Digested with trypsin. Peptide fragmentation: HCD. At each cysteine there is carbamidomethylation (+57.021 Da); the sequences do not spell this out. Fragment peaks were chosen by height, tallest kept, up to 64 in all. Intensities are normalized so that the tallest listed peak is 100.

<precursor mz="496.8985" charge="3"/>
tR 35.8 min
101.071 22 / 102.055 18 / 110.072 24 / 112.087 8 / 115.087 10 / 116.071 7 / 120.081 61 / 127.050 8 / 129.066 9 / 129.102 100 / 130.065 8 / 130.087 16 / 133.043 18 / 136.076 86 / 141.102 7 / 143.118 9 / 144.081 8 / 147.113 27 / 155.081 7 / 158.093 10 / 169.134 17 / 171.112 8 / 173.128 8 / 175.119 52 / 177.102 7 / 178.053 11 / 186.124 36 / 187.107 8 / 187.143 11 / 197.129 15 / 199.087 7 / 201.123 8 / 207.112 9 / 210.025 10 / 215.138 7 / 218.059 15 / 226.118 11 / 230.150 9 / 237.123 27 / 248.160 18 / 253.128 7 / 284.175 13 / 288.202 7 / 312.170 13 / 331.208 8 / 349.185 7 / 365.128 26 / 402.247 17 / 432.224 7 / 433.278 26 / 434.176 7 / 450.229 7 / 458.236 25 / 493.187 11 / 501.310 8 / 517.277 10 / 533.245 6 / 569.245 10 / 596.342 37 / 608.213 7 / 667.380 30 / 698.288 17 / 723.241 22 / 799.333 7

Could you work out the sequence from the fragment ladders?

Precursor (3+) at m/z 496.8985: neutral mass 1487.674 Da.

y series, reading in from the C-terminus, initial value water plus a proton (19.018):
y1 147.113: +128.095 = K
y2 248.160: +101.047 = T
y4 433.278: +185.118 = a mass that would fit G + K
y5 596.342: +163.064 = Y
y6 667.380: +71.038 = A
From: last y ion; to: whole peptide (MH+); difference: 821.30 = an open gap

b ladder, read from the N-terminal end, beginning with a proton (1.007):
b2 218.059: +217.052 = a mass that would fit C(+57.02) + G
b3 365.128: +147.069 = F
b4 493.187: +128.059 = Q
b5 608.213: +115.026 = D
b6 723.241: +115.028 = D

From b 723.241, y 667.380 and the neutral mass: 99.07 = V

Result: [217.052]FQDDVAY[185.118]TK, incomplete where a mass is shown.

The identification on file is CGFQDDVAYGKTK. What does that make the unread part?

Gap 217.052 -> C[Carbamidomethyl]G (217.052)
Gap 185.118 -> GK (185.116)
Total: 1487.671 Da calculated, 1487.674 Da from the precursor.

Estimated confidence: 0.99
What each peak is: {"101.071": "imm Q", "116.071": "y2-NH3^2", "120.081": "imm F", "129.102": "y1-H2O", "130.087": "y1-NH3", "133.043": "a1", "136.076": "imm Y", "147.113": "y1", "218.059": "b2", "230.150": "y2-H2O", "248.160": "y2", "349.185": "internal YGK", "365.128": "b3", "433.278": "y4", "493.187": "b4", "596.342": "y5", "608.213": "b5", "667.380": "y6", "723.241": "b6"}